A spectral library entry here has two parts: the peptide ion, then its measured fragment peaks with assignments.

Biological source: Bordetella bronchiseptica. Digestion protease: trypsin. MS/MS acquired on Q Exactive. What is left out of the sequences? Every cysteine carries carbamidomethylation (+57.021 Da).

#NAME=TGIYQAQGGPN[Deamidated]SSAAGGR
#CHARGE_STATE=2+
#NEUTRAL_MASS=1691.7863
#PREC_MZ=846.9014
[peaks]
mz=101.072 relInt=13 label=Imm-Q
mz=110.072 relInt=13
mz=120.081 relInt=17
mz=123.948 relInt=12
mz=124.032 relInt=11
mz=129.103 relInt=28
mz=136.076 relInt=48 label=Imm-Y
mz=143.118 relInt=14
mz=147.114 relInt=12
mz=175.120 relInt=65 label=y1
mz=181.098 relInt=12
mz=200.104 relInt=13 label=int QA
mz=232.144 relInt=10 label=y2
mz=250.799 relInt=11
mz=272.162 relInt=43 label=b3
mz=289.161 relInt=12 label=y3
mz=292.129 relInt=23 label=int YQ
mz=302.646 relInt=14
mz=311.138 relInt=22
mz=360.197 relInt=13 label=y4
mz=363.166 relInt=12 label=int YQA
mz=372.225 relInt=14
mz=388.233 relInt=21
mz=453.525 relInt=11
mz=459.267 relInt=14
mz=518.266 relInt=12 label=y6
mz=605.302 relInt=78 label=y7
mz=628.347 relInt=20
mz=689.874 relInt=23
mz=715.392 relInt=11
mz=782.488 relInt=62
mz=817.383 relInt=35 label=y9
mz=828.477 relInt=28
mz=931.423 relInt=42 label=y11
mz=1042.457 relInt=16 label=y12-NH3
mz=1049.539 relInt=100
mz=1059.493 relInt=23 label=y12
mz=1130.527 relInt=43 label=y13
//
Confidence in the match: 0.98